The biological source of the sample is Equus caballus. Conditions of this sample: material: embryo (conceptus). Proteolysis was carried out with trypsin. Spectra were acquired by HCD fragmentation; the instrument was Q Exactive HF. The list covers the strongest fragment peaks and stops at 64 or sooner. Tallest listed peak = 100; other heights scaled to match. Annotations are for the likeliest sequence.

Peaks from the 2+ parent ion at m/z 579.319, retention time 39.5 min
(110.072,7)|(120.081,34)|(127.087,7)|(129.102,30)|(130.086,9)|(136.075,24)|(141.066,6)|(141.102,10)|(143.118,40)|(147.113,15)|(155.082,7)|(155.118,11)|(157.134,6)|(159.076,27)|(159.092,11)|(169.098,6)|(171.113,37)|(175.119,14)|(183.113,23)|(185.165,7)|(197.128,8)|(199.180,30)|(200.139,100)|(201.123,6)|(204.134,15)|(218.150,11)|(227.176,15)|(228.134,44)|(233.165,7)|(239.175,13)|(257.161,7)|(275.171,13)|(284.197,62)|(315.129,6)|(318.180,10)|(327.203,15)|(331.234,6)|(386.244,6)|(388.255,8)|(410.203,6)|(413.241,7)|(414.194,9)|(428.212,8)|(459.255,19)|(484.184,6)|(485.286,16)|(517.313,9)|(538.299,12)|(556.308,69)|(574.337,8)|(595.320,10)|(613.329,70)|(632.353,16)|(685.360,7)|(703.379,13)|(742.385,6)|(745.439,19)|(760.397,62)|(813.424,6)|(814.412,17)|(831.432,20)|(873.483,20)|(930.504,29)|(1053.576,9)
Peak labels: 147.113 (y1), 218.150 (y2), 331.234 (y3), 517.313 (y4), 703.379 (y5), 831.432 (y6), 930.504 (y7), 228.134 (b2), 327.203 (b3), 129.102 (y1-H2O), 130.086 (y1-NH3), 201.123 (y2-NH3), 685.360 (y5-H2O), 813.424 (y6-H2O), 814.412 (y6-NH3), 200.139 (a2), 159.092 (Imm-W)
Sequence: NLVQE[+57.0215]WLAK
ID confidence: moderate
Neutral mass: 1156.623 Da